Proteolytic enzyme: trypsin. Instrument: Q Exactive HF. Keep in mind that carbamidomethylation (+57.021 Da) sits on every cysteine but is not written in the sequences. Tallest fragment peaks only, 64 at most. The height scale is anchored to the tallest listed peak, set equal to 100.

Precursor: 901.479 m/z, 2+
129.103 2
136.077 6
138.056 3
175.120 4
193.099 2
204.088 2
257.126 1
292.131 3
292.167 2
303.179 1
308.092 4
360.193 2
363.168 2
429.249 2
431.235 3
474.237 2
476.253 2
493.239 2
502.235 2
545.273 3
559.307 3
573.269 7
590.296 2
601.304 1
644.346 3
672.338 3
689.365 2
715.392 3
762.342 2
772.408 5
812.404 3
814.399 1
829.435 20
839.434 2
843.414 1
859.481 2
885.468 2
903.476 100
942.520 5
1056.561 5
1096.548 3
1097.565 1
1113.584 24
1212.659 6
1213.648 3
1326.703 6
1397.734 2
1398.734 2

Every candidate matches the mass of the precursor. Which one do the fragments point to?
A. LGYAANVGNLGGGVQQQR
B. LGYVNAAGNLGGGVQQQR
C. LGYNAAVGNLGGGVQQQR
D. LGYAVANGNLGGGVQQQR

Answer: A

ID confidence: 99%
Labelled peaks:
- 1113.58: y11
- 829.44: y8
- 573.27: b6-NH3
- 1212.66: y12
- 136.08: imm(Y)
- 1326.70: y13
- 772.41: y7
- 942.52: y9
- 1056.56: y10
- 175.12: y1
- 431.24: y3
- 292.13: int GYA
- 672.34: b7-NH3
- 715.39: y6
- 1096.55: y11-NH3
- 812.40: y8-NH3
- 1398.73: y14 isotope
- 689.37: b7
- 1397.73: y14
- 363.17: int GYAA
- 590.30: b6
- 476.25: b5
- 843.41: b9-NH3
- 303.18: y2
- 257.13: int QQ